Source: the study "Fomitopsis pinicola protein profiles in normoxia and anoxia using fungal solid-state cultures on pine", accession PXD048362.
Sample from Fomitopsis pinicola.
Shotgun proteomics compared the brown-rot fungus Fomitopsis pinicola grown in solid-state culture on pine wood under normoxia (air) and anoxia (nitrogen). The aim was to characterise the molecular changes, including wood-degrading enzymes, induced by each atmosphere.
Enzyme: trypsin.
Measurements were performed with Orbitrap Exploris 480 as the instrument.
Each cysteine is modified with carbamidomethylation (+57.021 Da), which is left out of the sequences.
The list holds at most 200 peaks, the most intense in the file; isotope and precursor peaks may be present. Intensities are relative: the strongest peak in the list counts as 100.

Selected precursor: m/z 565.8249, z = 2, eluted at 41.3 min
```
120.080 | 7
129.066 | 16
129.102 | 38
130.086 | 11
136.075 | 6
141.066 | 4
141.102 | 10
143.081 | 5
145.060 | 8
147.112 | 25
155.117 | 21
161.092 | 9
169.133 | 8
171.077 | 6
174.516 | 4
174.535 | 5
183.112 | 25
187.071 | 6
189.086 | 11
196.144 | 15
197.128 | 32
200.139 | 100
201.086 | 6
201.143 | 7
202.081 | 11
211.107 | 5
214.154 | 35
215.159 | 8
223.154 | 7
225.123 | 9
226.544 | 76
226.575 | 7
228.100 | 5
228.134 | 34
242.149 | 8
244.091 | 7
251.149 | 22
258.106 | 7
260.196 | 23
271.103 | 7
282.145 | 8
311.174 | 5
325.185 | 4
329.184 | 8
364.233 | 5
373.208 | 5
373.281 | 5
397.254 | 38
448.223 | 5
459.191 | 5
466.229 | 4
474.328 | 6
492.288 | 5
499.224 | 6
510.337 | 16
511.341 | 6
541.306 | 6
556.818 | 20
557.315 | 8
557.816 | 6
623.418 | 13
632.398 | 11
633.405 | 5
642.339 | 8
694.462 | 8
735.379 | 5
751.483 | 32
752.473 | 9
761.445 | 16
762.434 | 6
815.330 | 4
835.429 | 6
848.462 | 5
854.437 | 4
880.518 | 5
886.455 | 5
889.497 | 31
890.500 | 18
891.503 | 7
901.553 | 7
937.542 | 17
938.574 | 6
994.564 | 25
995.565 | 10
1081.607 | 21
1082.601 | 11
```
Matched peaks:
147.11,y1+ +K
260.20,y2+ +L
373.28,y3+ +L
474.33,y4+ +T
632.40,y6+ +SA
761.45,y7+ +E
889.50,y9+ +GA
242.15,b2+ +QI
129.10,y1-H2O+
130.09,y1-NH3+
225.12,b2-NH3+
282.15,b3-NH3+
214.15,a2+
556.82,prec-H2O++
258.11,int. GAE
373.21,int. SATL
215.16,a2+ iso1
557.32,prec-H2O++ iso1
557.82,prec-H2O++ iso2
633.41,y6+ iso1
890.50,y9+ iso1
891.50,y9+ iso2
Best candidate: QIGAESATLLK - high, 99%
Mods: none
Formula: C49H87N13O17
Theoretical neutral mass: 1129.6343 Da
Precursor mass error: +0.8 ppm
Explained intensity: 28%
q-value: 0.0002
Stretches of unproven order: Q1-I2, G3-A4, S6-A7
Likely co-fragmented peptide: NLTSGGSSGGEGALIHLK [z=3] - b2+ 228.13, b3+ 329.18, y3+ 397.25, y4+ 510.34, y5+ 623.42, y6+ 694.46, y7+ 751.48, y8+ 880.52, y9+ 937.54, y10+ 994.56